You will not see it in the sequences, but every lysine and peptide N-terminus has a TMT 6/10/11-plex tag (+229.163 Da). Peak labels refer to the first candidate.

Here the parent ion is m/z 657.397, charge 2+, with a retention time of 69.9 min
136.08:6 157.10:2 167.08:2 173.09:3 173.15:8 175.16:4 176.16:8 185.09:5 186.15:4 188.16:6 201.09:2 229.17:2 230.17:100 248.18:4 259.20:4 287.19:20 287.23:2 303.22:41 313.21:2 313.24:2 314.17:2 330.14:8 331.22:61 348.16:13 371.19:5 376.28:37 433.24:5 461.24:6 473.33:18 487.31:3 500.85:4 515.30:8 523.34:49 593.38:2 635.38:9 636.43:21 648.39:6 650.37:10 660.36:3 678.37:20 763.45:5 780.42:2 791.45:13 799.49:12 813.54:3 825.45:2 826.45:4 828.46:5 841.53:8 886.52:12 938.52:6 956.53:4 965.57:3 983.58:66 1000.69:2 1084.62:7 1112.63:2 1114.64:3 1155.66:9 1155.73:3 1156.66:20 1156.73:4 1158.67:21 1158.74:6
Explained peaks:
y(1): 376.28
y(2): 523.34
y(3): 636.43
y(4): 799.49
y(5): 886.52
y(6): 983.58
b(1): 331.22
b(3): 515.30
b(4): 678.37
b(5): 791.45
b(6): 938.52
y(6)-H2O: 965.57
b(4)-H2O: 660.36
a(1): 303.22
a(3): 487.31
a(4): 650.37
a(5): 763.45
parent-H2O²⁺: 648.39
internal PS-CO: 157.10
internal PS-H2O: 167.08
internal PS: 185.09
internal PSY-H2O: 330.14
internal PSY: 348.16
internal PSYI: 461.24
Y immonium: 136.08
tag ion: 230.17
Best hit: TPSYIFK
Certainty: 99%
Modified residues: only the fixed ones | Formula: C58[13C]8H102N10[15N]2O15 | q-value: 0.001 | From protein: Uninflatable, isoform C (uif, E1JHA6) | Location: 1517-1523 | Protein's organism: Drosophila melanogaster | Neutral mass: 1312.779 Da | Stretches of unproven order: none

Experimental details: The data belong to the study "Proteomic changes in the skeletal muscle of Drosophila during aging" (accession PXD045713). Species: Drosophila melanogaster. Experimental condition: run type: fraction series; strain: w1118; material: thorax (skeletal muscle), male; mixed conditions: age 1 week and 8 weeks; fraction: 8. The peptides result from digestion with trypsin. Instrument used: Orbitrap Fusion. Fragmentation used: HCD.